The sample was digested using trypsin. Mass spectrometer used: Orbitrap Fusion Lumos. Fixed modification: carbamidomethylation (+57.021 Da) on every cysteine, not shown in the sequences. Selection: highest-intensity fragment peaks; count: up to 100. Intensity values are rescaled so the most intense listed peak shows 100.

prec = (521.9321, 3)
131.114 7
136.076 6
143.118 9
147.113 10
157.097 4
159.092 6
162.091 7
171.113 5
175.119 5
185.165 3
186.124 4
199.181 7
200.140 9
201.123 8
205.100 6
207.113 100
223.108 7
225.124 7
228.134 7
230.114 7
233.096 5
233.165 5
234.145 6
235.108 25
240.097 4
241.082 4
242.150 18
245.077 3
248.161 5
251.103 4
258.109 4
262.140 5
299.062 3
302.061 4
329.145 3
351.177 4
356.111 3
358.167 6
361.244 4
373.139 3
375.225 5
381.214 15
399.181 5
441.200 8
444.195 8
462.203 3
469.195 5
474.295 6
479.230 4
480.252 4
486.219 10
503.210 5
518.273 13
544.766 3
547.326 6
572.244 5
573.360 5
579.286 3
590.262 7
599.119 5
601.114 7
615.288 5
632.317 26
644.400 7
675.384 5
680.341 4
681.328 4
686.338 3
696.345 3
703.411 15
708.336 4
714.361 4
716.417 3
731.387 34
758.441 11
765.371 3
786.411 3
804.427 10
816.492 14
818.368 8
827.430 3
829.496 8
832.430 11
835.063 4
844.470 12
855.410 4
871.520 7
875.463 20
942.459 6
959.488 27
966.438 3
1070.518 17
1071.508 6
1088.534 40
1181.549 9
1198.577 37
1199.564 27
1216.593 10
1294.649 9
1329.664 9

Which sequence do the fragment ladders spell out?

Given a precursor m/z of 521.9321 and a charge of 3+, the neutral mass equals 1562.774 Da.

The y-ion series, read from the C-terminus, with a start of 19.018 (water plus a proton):
y1 147.113: +128.095 = K
y2 234.145: +87.032 = S
y3 381.214: +147.069 = F
y4 518.273: +137.059 = H
y5 632.317: +114.044 = N
y6 731.387: +99.070 = V
y7 844.470: +113.083 = L/I
y8 959.488: +115.018 = D
y9 1088.534: +129.046 = E
y10 1216.593: +128.059 = Q
y11 1329.664: +113.071 = L/I
From the last y ion to the intact peptide (MH+): 234.12 = a gap that fits A + Y, or F + S, or H + P (order open)

Sequence with mass gaps: <gap 234.12>LQEDLVNHFSK. Any L could be I.

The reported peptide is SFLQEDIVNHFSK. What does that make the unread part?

- SF: calculated 234.100, observed 234.12
The whole peptide comes to 1562.773 Da, against 1562.774 measured.

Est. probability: 99%
Assigned peaks:
m/z 147.113: y1
m/z 207.113: a2
m/z 230.114: int(QE-CO)
m/z 234.145: y2
m/z 235.108: b2
m/z 240.097: int(QE-H2O)
m/z 242.150: int(LQ)
m/z 245.077: int(ED)
m/z 258.109: int(QE)
m/z 351.177: int(VNH)
m/z 373.139: int(QED)
m/z 381.214: y3
m/z 480.252: y8 2+
m/z 486.219: int(LQED)
m/z 518.273: y4
m/z 544.766: y9 2+
m/z 615.288: y5-NH3
m/z 632.317: y5
m/z 714.361: y6-NH3
m/z 731.387: y6
m/z 827.430: y7-NH3
m/z 844.470: y7
m/z 942.459: y8-NH3
m/z 959.488: y8
m/z 1070.518: y9-H2O
m/z 1071.508: y9-NH3
m/z 1088.534: y9
m/z 1198.577: y10-H2O
m/z 1199.564: y10-NH3
m/z 1216.593: y10
m/z 1329.664: y11